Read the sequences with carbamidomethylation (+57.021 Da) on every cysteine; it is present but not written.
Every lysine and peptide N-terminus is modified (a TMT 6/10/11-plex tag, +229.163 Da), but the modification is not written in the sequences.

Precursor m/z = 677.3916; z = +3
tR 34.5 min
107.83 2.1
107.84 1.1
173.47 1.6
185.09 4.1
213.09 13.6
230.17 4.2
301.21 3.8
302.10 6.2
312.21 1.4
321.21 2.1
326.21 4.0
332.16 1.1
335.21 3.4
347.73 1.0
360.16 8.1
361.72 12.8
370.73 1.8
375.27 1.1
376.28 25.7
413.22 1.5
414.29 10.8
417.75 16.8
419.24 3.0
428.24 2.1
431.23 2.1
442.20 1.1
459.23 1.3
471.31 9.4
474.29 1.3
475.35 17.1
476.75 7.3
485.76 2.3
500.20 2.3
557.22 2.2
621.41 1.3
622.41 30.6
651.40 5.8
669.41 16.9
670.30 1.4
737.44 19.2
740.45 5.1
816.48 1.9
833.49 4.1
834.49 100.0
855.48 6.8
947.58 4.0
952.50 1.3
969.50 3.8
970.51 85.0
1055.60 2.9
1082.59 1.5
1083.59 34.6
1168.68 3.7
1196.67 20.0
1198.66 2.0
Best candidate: AIGPTADDLLPDFVK [almost certain, 99%]
Modified residues: only the fixed ones
Formula: C88[13C]8H154N18[15N]2O27
Precursor mass error: +1.4 ppm
Intensity explained: 87%
Cleavages seen: 13 of 14
Assignments: {"y_1": 376.28, "y_2": 475.35, "y_3": 622.41, "y_4": 737.44, "y_5": 834.49, "y_5^2": 417.75, "y_6": 947.58, "y_6^2": 474.29, "b_1": 301.21, "b_2": 414.29, "b_3": 471.31, "b_5": 669.41, "b_6": 740.45, "b_7": 855.48, "b_8": 970.51, "b_9": 1083.59, "b_10": 1196.67, "y_5-18": 816.48, "b_5-18": 651.40, "a_9": 1055.60, "a_10": 1168.68, "int PD-28": 185.09, "int PD": 213.09, "int ADD": 302.10, "int PDF": 360.16, "int PDFV": 459.23, "int PTADD": 500.20, "whole tag": 230.17}

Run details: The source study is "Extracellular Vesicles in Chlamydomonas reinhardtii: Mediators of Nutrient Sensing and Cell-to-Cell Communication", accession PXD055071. Organism(s): Chlamydomonas reinhardtii. Digestion protease: trypsin. Recorded with HCD fragmentation (instrument: Orbitrap Fusion).